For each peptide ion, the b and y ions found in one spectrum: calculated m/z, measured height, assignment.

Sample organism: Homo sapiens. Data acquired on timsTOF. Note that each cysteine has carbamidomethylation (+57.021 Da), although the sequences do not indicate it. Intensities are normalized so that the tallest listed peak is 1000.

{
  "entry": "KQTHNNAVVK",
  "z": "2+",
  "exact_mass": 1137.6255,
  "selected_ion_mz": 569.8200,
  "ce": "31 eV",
  "ions": [[495.267, 409, "b4"], [530.330, 151, "y5"], [644.373, 495, "y6"], [723.353, 624, "b6"], [781.432, 742, "y7"], [794.390, 753, "b7"], [882.479, 1000, "y8"], [893.459, 774, "b8"], [992.527, 118, "b9"], [1010.538, 430, "y9"]]
}

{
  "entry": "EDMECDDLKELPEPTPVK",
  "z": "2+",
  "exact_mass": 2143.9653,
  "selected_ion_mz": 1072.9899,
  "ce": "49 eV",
  "ions": [[343.234, 638, "y3"], [505.160, 606, "b4"], [541.334, 94, "y5"], [670.377, 433, "y6"], [767.430, 646, "y7"], [780.217, 1000, "b6"], [895.244, 362, "b7"], [1008.328, 433, "b8"], [1009.556, 362, "y9"], [1137.651, 205, "y10"], [1250.735, 244, "y11"], [1480.789, 551, "y13"]]
}

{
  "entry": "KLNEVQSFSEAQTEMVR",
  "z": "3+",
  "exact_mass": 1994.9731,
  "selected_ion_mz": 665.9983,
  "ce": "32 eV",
  "ions": [[485.272, 567, "b4"], [534.270, 414, "y4"], [635.318, 635, "y5"], [706.827, 817, "y12²⁺"], [712.399, 385, "b6"], [763.377, 577, "y6"], [799.431, 539, "b7"], [834.414, 1000, "y7"], [1050.488, 500, "y9"], [1162.574, 356, "b10"], [1197.557, 423, "y10"]]
}

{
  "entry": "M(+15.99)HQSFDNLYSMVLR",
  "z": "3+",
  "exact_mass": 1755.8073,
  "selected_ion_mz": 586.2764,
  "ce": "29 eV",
  "ions": [[387.271, 867, "y3"], [518.312, 383, "y4"], [605.344, 750, "y5"], [762.288, 950, "b6"], [768.407, 150, "y6"], [876.331, 1000, "b7"], [989.415, 550, "b8"]]
}

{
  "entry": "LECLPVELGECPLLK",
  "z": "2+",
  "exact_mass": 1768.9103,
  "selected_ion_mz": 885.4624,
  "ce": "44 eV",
  "ions": [[243.134, 242, "b2"], [403.165, 583, "b3"], [470.334, 1000, "y4"], [516.249, 593, "b4"], [613.301, 374, "b5"], [630.364, 989, "y5"], [712.370, 593, "b6"], [759.407, 736, "y6"], [816.428, 428, "y7"], [841.412, 626, "b7"], [929.512, 681, "y8"], [954.496, 450, "b8"], [1058.555, 692, "y9"], [1157.623, 352, "y10"], [1254.676, 527, "y11"]]
}

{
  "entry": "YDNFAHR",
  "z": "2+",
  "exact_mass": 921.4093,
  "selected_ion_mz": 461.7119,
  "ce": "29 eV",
  "ions": [[279.098, 207, "b2"], [312.178, 317, "y2"], [383.215, 1000, "y3"], [393.140, 312, "b3"], [530.283, 303, "y4"], [644.326, 505, "y5"], [748.305, 289, "b6"], [759.353, 649, "y6"]]
}

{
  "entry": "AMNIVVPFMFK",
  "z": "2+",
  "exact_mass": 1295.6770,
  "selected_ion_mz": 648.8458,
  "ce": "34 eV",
  "ions": [[203.085, 321, "b2"], [294.181, 723, "y2"], [317.128, 701, "b3"], [425.222, 241, "y3"], [430.212, 533, "b4"], [572.290, 307, "y4"], [669.343, 219, "y5"], [768.411, 941, "y6"], [867.480, 1000, "y7"], [980.564, 387, "y8"], [1094.607, 66, "y9"]]
}

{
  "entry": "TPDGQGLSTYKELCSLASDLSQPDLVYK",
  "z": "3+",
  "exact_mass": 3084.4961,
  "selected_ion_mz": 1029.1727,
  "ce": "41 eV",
  "ions": [[409.245, 631, "y3"], [531.795, 146, "y9²⁺"], [556.236, 608, "b6"], [669.320, 298, "b7"], [734.408, 479, "y6"], [756.352, 269, "b8"], [819.377, 246, "b15²⁺"], [857.400, 53, "b9"], [862.467, 479, "y7"], [911.438, 1000, "b17²⁺"], [949.499, 187, "y8"], [954.954, 333, "b18²⁺"], [1012.467, 450, "b19²⁺"], [1209.099, 509, "y21²⁺"], [1264.642, 257, "y11"], [1277.601, 53, "b12"], [1335.679, 64, "y12"], [1388.671, 82, "b26²⁺"]]
}

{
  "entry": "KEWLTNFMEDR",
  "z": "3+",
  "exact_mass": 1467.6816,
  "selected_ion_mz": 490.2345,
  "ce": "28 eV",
  "ions": [[290.146, 406, "y2"], [419.188, 940, "y3"], [444.224, 487, "b3"], [550.229, 1000, "y4"], [557.308, 643, "b4"], [658.356, 168, "b5"], [697.297, 585, "y5"], [772.399, 688, "b6"], [811.340, 507, "y6"], [912.388, 138, "y7"], [919.467, 174, "b7"], [1025.472, 117, "y8"]]
}